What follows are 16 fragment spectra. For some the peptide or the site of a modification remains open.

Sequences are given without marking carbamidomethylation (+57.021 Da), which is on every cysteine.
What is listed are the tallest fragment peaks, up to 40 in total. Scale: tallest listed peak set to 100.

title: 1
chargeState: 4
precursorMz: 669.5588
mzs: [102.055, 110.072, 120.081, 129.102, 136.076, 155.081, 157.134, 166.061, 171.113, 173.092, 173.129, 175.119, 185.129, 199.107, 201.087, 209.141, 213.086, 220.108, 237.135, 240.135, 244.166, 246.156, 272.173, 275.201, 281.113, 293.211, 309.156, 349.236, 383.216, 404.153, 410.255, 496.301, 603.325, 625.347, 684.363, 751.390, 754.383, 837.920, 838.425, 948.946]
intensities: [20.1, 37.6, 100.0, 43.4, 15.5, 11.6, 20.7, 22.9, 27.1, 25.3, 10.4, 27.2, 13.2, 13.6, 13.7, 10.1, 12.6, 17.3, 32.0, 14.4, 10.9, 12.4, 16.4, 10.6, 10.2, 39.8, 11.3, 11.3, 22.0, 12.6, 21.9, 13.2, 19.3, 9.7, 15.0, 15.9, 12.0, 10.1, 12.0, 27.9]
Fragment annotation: nothing assigned
ID: not identified

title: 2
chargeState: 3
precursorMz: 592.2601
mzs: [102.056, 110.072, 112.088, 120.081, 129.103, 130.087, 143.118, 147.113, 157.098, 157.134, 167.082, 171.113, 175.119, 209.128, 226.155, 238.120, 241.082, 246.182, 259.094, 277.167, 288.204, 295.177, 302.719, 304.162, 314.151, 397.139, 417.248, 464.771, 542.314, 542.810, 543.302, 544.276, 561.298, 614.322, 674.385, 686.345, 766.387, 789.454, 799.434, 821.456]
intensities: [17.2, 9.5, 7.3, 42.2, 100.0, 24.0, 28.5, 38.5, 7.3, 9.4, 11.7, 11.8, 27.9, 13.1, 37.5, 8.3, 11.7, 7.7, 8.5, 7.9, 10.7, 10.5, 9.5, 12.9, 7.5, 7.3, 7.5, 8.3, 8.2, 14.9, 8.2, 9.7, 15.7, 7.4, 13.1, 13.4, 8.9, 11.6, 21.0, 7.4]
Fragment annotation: nothing assigned
ID: no peptide assigned

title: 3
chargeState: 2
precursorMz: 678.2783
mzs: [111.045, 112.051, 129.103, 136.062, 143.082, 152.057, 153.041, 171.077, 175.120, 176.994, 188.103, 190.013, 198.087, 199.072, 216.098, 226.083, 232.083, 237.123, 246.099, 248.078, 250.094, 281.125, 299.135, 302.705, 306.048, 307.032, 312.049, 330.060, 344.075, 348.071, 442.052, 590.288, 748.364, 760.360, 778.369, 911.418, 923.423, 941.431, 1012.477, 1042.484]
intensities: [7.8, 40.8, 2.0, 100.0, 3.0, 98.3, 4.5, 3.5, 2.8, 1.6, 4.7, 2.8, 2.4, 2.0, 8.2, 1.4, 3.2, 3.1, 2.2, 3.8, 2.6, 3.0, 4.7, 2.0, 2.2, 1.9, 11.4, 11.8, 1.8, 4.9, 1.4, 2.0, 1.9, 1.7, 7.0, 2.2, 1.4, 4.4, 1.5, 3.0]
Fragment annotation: nothing assigned
ID: none found

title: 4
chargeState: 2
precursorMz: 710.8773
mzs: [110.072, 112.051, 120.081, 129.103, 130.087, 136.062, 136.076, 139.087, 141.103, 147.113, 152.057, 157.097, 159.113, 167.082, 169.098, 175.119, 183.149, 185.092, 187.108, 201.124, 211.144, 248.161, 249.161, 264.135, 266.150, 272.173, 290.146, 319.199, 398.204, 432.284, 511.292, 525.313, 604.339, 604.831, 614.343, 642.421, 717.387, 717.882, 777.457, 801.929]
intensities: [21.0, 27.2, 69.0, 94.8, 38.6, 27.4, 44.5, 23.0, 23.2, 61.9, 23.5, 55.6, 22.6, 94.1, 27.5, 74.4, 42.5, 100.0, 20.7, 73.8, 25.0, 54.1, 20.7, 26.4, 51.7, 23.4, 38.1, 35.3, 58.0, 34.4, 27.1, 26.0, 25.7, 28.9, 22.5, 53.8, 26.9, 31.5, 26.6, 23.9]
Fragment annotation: 185.092 b2, 129.103 y1-H2O, 167.082 b2-H2O, 201.124 int(IS), 147.113 y1, 398.204 b4, 157.097 a2, 248.161 y2, 642.421 y6, 266.150 b3-H2O, 183.149 int(PI-CO), 130.087 y1-NH3, 319.199 y3, 432.284 y4, 169.098 int(SV-H2O), 511.292 b5, 211.144 int(PI), 159.113 int(SV-CO), 187.108 int(SV), 249.161 y2 iso1
ID: PSVNIST[Phospho]PILATK
Certainty: 50%
Other candidates: PSVNIS[Phospho]TPILATK 50%
The peaks do not settle the modification site.

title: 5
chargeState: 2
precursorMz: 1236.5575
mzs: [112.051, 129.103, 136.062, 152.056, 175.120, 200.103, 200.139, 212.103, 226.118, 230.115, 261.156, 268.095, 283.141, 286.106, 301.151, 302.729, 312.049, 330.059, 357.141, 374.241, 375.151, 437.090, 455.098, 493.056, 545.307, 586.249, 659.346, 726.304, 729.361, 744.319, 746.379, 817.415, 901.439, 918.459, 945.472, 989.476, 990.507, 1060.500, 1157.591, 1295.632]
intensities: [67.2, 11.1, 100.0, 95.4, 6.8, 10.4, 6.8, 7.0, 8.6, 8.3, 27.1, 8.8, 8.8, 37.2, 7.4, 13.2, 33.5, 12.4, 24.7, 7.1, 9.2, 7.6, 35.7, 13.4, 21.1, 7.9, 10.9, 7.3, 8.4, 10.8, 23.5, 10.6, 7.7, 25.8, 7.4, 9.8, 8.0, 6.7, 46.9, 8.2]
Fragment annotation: nothing assigned
ID: not identified

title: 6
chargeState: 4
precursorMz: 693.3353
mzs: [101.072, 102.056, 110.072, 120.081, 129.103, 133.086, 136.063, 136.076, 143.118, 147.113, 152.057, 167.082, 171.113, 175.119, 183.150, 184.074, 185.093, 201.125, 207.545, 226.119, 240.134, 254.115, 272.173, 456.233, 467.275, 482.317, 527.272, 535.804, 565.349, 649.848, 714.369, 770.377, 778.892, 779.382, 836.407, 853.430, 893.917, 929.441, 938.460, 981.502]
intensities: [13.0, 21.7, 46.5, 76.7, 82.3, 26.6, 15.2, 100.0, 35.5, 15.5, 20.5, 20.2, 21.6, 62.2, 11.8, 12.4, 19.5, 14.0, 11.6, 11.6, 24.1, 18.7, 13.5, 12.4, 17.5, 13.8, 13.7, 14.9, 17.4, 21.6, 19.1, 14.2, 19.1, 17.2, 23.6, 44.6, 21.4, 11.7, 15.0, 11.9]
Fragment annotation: nothing assigned
ID: not identified

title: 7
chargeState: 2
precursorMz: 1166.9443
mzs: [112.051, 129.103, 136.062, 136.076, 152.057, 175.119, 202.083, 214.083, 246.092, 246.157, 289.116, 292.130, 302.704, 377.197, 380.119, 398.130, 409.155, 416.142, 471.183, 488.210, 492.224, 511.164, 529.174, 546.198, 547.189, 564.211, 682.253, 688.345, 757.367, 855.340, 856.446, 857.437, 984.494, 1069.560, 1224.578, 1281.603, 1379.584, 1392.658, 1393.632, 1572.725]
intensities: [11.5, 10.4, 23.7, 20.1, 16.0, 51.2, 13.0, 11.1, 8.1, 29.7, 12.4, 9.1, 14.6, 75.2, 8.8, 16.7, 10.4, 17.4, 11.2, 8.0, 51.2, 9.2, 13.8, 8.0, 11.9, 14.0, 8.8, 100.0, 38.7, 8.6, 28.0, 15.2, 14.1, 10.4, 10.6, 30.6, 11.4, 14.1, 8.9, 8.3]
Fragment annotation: nothing assigned
ID: unknown

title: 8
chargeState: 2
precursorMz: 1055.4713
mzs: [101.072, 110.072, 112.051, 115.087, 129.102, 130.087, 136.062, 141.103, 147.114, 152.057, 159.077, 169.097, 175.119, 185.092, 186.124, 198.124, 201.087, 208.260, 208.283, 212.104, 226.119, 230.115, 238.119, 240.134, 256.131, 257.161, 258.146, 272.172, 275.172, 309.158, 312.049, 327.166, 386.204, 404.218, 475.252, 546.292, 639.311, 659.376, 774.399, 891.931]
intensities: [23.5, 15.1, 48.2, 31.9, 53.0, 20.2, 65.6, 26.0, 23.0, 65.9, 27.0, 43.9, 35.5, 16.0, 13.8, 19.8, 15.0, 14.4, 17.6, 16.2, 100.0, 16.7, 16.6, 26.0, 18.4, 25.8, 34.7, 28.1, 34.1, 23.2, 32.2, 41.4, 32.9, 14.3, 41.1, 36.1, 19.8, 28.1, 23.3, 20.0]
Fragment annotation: 129.102 y1-H2O, 327.166 b4, 475.252 y4, 546.292 y5, 258.146 y2-NH3, 275.172 y2, 386.204 y3-H2O, 659.376 y6, 159.077 b2, 240.134 int(AAP), 257.161 y2-H2O, 101.072 immonium Q, 774.399 y7, 309.158 b4-H2O, 147.114 y1, 130.087 y1-NH3, 891.931 y16-H3PO4++, 230.115 b3, 212.104 b3-H2O, 404.218 y3
ID: SAAPQTQS[Phospho]QDEIDLAAEQK
Certainty: 75%
Other candidates: SAAPQT[Phospho]QSQDEIDLAAEQK 20%
The peaks do not settle the modification site.

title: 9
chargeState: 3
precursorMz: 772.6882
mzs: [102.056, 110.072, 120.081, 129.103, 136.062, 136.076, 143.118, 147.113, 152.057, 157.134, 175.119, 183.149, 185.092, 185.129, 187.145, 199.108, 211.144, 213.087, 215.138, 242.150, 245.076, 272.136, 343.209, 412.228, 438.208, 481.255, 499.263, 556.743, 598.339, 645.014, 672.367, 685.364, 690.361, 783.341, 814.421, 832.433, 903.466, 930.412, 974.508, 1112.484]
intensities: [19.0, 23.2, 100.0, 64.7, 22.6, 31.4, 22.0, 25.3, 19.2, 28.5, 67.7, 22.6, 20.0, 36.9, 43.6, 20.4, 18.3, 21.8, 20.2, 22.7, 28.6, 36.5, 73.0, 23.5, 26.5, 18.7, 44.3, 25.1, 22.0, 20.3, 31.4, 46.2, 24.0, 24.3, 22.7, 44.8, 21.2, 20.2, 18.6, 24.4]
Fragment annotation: nothing assigned
ID: unknown

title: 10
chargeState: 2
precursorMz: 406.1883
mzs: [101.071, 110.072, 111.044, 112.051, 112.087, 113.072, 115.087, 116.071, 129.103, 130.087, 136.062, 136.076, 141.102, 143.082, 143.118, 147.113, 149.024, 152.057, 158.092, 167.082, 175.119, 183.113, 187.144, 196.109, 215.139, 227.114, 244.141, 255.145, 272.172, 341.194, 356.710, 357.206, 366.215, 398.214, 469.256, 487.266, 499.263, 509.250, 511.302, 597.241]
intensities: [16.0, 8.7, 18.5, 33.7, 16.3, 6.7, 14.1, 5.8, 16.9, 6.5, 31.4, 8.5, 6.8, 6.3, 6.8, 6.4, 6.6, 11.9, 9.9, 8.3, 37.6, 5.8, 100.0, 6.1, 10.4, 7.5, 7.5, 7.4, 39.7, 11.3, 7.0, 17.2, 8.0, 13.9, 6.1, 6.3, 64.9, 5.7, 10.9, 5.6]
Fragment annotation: 187.144 a2, 499.263 y5-H3PO4, 272.172 y2, 175.119 y1, 357.206 prec-H3PO4++, 112.087 immonium R-NH3, 398.214 y4-H3PO4, 341.194 y3-H3PO4, 215.139 b2, 158.092 y1-NH3, 255.145 y2-NH3, 597.241 y5
ID: TLTGS[Phospho]PR
Certainty: 99%

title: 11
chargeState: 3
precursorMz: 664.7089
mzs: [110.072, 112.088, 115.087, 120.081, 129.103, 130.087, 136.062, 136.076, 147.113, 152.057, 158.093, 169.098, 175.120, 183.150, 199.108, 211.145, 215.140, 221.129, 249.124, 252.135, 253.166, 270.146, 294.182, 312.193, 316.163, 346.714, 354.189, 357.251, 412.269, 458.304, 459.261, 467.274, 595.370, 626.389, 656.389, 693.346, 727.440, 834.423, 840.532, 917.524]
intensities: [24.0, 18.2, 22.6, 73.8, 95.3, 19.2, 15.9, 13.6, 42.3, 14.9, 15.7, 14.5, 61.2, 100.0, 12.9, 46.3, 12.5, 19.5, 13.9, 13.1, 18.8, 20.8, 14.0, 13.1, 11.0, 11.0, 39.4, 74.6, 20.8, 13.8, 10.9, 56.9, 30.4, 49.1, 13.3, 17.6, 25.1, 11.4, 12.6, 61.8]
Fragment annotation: nothing assigned
ID: unassigned

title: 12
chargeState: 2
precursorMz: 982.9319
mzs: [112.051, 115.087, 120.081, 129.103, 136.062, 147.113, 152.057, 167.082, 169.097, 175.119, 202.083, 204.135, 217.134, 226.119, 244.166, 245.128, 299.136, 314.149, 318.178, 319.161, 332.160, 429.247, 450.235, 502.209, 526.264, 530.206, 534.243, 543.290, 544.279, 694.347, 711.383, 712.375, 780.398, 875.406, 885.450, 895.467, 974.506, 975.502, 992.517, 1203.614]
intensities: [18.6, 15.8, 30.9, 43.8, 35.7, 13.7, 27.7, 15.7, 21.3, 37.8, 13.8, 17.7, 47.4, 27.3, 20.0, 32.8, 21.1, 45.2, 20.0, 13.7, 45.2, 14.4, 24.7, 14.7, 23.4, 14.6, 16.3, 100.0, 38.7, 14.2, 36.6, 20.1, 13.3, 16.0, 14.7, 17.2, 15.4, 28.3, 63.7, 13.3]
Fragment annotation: 543.290 y5, 992.517 y10, 217.134 int(PF-CO), 332.160 int(SPF), 314.149 int(SPF-H2O), 129.103 y1-H2O, 711.383 y7, 245.128 int(PF), 120.081 immonium F, 226.119 int(PQ), 450.235 int(PPSPA), 526.264 y5-NH3, 169.097 int(AP), 299.136 b3, 712.375 y7 iso1, 318.178 y3, 204.135 y2, 895.467 y9, 534.243 int(PFSMA), 974.506 y10-H2O, 694.347 y7-NH3, 202.083 b2, 147.113 y1, 780.398 y8-H2O, 1203.614 y13-H3PO4
ID: NSPFSMAS[Phospho]APPSPAPQNGK
Certainty: 85%
Other candidates: NSPFS[Phospho]MASAPPSPAPQNGK 10%
The peaks do not settle the modification site.

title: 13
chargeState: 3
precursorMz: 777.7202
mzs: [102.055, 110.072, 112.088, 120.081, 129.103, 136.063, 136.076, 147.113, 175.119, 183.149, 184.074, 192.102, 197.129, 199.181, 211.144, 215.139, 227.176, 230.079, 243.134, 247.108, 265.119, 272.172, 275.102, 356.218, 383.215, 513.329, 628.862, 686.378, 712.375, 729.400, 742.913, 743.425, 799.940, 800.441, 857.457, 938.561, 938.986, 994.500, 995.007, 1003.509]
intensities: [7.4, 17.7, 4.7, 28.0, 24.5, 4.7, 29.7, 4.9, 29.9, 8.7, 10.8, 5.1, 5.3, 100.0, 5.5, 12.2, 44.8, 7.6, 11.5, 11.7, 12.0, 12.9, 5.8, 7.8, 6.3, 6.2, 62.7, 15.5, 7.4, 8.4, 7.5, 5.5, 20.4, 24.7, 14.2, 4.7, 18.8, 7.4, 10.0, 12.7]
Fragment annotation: nothing assigned
ID: unidentified

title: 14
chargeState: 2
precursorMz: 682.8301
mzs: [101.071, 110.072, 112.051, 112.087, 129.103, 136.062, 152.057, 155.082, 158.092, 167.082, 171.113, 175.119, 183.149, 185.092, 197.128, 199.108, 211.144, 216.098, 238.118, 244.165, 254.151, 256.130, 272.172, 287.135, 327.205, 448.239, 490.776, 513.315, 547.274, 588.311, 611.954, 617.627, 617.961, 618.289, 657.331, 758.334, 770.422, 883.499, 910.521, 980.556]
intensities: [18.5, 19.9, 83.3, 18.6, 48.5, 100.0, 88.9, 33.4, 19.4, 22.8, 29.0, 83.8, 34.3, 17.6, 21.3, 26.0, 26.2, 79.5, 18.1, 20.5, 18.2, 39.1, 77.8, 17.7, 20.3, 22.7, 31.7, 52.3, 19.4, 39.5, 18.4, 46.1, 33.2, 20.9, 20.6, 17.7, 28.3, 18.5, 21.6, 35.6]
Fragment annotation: 175.119 y1, 216.098 b2, 588.311 y5, 980.556 y9-H3PO4, 490.776 y9-H3PO4++, 770.422 y7-H3PO4, 657.331 y6-H3PO4, 158.092 y1-NH3, 112.087 immonium R-NH3, 883.499 y8-H3PO4, 101.071 immonium Q, 287.135 b3
ID: TNAPLLS[Phospho]PQTSR
Certainty: 99%

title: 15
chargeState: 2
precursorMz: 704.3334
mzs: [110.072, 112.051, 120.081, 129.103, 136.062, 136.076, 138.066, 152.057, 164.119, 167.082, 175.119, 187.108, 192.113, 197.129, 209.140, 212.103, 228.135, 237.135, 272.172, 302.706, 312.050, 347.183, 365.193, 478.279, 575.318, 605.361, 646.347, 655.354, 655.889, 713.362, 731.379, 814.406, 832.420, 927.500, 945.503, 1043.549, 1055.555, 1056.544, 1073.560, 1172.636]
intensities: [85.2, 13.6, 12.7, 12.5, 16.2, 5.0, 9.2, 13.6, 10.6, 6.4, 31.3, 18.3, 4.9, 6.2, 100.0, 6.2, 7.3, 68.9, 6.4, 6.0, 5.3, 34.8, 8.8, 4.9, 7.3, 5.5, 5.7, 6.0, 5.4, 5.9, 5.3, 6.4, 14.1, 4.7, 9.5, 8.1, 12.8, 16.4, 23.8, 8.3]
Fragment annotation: 209.140 a2, 110.072 immonium H, 237.135 b2, 347.183 b3-H2O, 175.119 y1, 1073.560 y10-H3PO4, 832.420 y8-H3PO4, 945.503 y9-H3PO4, 365.193 b3, 1172.636 y11-H3PO4, 575.318 y5, 228.135 int(VQ), 655.354 prec-H3PO4++, 478.279 b4
ID: HVQITS[Phospho]SGTLER
Certainty: 45%
Other candidates: HVQITSS[Phospho]GTLER 40%; HVQIT[Phospho]SSGTLER 10%
The peaks do not settle the modification site.

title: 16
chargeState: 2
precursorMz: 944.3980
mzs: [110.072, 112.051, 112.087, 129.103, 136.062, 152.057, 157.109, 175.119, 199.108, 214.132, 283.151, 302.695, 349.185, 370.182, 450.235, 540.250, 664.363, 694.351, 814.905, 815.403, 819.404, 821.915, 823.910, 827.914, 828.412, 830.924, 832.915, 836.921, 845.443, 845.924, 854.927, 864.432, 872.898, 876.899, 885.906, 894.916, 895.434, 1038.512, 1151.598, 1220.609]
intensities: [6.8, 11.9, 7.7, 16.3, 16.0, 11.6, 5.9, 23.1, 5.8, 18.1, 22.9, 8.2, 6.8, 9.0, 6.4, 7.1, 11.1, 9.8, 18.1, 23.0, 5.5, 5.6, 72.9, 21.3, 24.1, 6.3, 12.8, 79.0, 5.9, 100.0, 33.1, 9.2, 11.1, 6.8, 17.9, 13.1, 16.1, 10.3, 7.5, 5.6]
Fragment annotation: nothing assigned
ID: none found

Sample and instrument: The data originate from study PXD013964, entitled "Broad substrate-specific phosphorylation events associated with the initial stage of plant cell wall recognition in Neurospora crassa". Sampled organism(s): Neurospora crassa. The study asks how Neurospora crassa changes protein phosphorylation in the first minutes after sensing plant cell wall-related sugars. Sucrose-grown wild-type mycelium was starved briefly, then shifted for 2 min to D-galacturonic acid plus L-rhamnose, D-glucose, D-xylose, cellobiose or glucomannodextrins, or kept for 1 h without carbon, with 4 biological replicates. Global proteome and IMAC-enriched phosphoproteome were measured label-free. Run on Q Exactive.